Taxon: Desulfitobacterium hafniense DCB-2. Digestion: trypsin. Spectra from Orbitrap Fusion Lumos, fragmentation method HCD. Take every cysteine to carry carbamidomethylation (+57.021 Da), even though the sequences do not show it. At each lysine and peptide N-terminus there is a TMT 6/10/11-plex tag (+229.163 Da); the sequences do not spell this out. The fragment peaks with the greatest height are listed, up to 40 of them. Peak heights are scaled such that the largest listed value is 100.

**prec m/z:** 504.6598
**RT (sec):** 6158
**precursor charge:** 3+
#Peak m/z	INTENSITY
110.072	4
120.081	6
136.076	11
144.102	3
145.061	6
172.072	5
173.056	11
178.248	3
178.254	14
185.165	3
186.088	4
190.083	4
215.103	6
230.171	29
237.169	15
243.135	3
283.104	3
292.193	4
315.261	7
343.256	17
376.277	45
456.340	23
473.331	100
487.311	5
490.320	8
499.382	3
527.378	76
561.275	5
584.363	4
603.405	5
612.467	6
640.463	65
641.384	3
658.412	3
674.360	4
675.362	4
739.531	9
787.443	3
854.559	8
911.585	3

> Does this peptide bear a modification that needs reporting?
None to report.

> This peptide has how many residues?
10 amino acid residues.

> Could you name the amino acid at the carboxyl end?
Lysine (K)

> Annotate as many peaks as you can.
DG-CO internal 145.061 | DG internal 173.056 | GQ internal 186.088 | VD internal 215.103 | cleaved tag 230.171 | y2++ 237.169 | a1 315.261 | b1 343.256 | y1 376.277 | b2 456.340 | y2 473.331 | a3 499.382 | b3 527.378 | y3-NH3 584.363 | a4 612.467 | b4 640.463 | y4-NH3 641.384 | y4 658.412 | b5 739.531 | b6 854.559 | b7 911.585

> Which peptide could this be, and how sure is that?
{"ILALVDGQPK": 0.99}

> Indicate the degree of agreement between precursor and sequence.
Calc. m/z 504.6569, error +5.8 ppm.

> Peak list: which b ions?
b1, b2, b3, b4, b5, b6 and b7.

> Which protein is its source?
DNA gyrase subunit A (gyrA, B8FXX1), residues 336 to 345.